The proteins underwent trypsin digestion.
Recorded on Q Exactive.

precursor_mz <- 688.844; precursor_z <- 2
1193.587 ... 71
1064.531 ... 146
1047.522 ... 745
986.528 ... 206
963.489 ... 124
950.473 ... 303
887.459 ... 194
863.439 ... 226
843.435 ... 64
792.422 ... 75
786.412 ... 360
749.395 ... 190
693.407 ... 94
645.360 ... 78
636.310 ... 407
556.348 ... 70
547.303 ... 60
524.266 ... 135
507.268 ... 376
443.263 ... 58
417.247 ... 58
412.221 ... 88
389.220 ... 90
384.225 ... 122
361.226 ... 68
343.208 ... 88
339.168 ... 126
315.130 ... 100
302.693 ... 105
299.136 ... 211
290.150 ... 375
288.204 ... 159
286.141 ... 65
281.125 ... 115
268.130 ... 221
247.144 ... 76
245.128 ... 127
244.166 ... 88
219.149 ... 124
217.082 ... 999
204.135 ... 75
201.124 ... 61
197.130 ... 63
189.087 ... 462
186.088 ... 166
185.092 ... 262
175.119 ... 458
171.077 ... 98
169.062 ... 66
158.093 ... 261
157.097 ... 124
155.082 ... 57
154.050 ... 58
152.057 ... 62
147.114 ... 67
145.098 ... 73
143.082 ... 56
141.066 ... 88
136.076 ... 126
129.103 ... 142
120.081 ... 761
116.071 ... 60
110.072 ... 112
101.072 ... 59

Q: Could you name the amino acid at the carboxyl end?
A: That is arginine (R).

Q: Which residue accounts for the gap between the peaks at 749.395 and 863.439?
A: The residue matching the gap of 114.044 is asparagine (N), residue mass 114.043.

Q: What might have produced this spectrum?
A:
#1 SELPSNIEGGAFR, almost certain

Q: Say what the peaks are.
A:
imm F	120.081
int PS-CO	157.097
y1-NH3	158.093
y1	175.119
int PS	185.092
int GGA	186.088
a2	189.087
b2	217.082
int PSN-H2O	281.125
int PSN	299.136
int EGGA	315.130
int LPSN	412.221
y5	507.268
y10^2	524.266
y6	636.310
y7	749.395
y8	863.439
y9	950.473
y10	1047.522